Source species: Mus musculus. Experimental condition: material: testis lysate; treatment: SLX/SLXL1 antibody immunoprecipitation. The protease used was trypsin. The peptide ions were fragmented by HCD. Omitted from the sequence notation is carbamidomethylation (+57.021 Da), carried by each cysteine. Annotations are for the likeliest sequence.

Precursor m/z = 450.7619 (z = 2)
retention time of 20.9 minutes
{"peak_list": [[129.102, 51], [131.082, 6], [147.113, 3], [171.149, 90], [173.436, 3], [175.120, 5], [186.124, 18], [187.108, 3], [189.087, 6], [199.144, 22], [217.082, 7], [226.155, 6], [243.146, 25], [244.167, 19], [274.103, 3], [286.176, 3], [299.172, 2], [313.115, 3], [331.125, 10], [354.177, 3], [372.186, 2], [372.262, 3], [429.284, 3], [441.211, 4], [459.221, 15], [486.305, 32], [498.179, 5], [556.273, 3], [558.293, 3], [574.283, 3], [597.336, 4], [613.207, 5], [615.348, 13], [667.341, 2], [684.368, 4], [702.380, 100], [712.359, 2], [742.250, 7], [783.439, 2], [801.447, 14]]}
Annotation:
mz,ion
702.38,y7
171.15,a2
129.10,y1-H2O
486.31,y5
243.15,int. GGK
199.14,b2
244.17,y2
186.12,int. GK
801.45,y8
615.35,y6
331.13,int. SEGG
217.08,int. SE
189.09,int. SE-CO
226.16,y2-H2O
684.37,y7-H2O
597.34,y6-H2O
372.26,y3
274.10,int. SEG
147.11,y1
429.28,y4
286.18,b3
187.11,int. VS
372.19,int. EGGK
783.44,y8-H2O
299.17,y6-H2O++
What it could be:
1. VVSEGGKPK, 99%
Modified residues: none
Monoisotopic mass: 899.5076 Da
Bond coverage: 8 of 8
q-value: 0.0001
Measured neutral mass: 899.509 Da
Stretches of unproven order: none